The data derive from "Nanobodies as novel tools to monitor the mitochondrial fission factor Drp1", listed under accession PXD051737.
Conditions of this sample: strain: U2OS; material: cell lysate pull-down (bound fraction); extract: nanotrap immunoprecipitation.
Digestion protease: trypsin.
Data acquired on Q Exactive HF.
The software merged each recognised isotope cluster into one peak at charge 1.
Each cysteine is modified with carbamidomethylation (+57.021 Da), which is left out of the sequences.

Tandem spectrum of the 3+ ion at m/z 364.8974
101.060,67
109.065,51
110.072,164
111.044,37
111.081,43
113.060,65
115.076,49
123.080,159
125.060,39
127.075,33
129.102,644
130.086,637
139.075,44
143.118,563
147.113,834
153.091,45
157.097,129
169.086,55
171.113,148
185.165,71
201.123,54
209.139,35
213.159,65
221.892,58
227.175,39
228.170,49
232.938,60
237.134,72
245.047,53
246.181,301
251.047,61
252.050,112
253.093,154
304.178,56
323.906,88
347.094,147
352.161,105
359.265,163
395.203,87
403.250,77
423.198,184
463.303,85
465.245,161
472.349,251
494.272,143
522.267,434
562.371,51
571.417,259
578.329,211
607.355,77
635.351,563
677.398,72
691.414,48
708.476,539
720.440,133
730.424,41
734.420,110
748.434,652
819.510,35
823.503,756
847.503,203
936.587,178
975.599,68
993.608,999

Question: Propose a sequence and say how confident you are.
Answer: TVYRLTLVK
Match confidence: probable, 95%

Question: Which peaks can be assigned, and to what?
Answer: 147.11 (y1), 129.10 (y1-H2O), 130.09 (y1-NH3), 246.18 (y2), 847.50 (b7), 359.27 (y3), 734.42 (b6), 201.12 (b2), 228.17 (y2-H2O), 819.51 (a7)

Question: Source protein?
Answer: S-adenosyl-L-methionine-dependent tRNA 4-demethylwyosine synthase TYW1 (TYW1, Q9NV66), residues 570 to 578.

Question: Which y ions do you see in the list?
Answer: y1, y2 and y3.